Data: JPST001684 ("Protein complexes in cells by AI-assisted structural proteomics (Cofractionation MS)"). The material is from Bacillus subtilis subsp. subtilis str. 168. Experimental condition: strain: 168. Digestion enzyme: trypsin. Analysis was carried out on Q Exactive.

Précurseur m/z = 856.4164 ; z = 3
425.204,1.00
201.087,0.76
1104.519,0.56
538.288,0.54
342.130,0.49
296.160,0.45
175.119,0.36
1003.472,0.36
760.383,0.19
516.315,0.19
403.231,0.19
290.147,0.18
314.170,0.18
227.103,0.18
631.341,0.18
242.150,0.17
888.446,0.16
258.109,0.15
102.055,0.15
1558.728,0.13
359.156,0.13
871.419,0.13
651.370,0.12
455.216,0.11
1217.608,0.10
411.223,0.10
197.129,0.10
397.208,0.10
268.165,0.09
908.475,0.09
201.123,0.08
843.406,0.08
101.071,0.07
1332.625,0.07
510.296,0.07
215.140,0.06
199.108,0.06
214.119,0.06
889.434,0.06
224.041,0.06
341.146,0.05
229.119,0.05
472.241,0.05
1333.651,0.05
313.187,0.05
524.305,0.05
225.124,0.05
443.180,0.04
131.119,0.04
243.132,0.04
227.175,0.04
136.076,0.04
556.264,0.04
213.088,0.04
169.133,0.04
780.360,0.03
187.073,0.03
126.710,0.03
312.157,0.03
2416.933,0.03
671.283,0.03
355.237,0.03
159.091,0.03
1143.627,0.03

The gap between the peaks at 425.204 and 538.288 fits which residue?
A difference of 113.084 is observed; it matches leucine or isoleucine (L/I), residue mass 113.084.

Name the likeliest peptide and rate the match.
- (pyro)-QIAELLQETPEDITDQEDLLDR [secure]

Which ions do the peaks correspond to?
425.204 (b4), 201.087 (internal-AE), 1104.519 (y9), 538.288 (b5), 342.130 (internal-PED), 296.160 (b3), 175.119 (y1), 1003.472 (y8), 760.383 (y6), 516.315 (y4), 403.231 (y3), 290.147 (y2), 314.170 (internal-IAE), 227.103 (internal-PE), 631.341 (y5), 242.150 (internal-LQ), 888.446 (y7), 258.109 (internal-QE), 102.055 (imm(E)), 1558.728 (y13), 359.156 (internal-QET), 871.419 (y7-NH3), 651.370 (b6), 455.216 (internal-PEDI), 1217.608 (y10), 197.129 (a2), 397.208 (a4), 268.165 (a3), 908.475 (b8), 201.123 (internal-DI-CO), 101.071 (imm(Q)), 1332.625 (y11), 510.296 (a5), 215.140 (internal-IT), 199.108 (internal-TP), 341.146 (internal-QET-H2O), 229.119 (internal-DI), 472.241 (internal-LQET), 225.124 (b2), 443.180 (internal-TPED), 243.132 (internal-EL), 227.175 (internal-LL), 556.264 (internal-PEDIT), 355.237 (internal-LLQ)

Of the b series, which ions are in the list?
b2, b3, b4, b5, b6 and b8.